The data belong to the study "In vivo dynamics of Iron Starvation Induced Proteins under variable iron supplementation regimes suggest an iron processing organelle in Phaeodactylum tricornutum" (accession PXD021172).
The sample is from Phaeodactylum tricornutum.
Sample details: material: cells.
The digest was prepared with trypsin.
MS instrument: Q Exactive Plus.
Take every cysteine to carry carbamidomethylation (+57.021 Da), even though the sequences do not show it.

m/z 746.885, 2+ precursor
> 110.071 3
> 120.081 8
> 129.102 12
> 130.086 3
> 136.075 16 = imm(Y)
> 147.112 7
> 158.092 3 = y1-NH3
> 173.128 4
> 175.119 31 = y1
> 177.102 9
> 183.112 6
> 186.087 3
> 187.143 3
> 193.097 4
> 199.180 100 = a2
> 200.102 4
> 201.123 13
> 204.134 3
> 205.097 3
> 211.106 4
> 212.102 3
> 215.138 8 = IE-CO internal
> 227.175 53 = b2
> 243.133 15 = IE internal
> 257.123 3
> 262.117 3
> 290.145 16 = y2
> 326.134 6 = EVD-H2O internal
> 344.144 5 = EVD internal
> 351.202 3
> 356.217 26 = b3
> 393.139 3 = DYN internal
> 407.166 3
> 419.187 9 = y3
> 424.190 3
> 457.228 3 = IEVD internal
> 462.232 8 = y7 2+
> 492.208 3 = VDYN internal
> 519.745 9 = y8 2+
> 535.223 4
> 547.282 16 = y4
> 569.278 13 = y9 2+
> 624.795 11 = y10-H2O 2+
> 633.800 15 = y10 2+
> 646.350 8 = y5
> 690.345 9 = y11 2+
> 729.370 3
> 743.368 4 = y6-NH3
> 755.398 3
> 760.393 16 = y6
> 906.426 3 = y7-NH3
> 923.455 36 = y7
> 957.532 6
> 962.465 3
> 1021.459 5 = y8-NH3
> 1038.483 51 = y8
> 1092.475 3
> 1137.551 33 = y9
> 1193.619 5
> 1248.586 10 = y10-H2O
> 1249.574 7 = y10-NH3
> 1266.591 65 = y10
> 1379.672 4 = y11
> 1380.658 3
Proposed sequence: IIEVDYNVKEDR
Match confidence: 0.99
Other possibilities: n/a
Theoretical neutral mass: 1491.7569 Da
Bonds covered: 11 of 11
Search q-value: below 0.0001
From protein: Translocon Sec61/SecY plug domain-containing protein (PTTT1_LOCUS49329, A0A8J9TY74)
Stretches of unproven order: none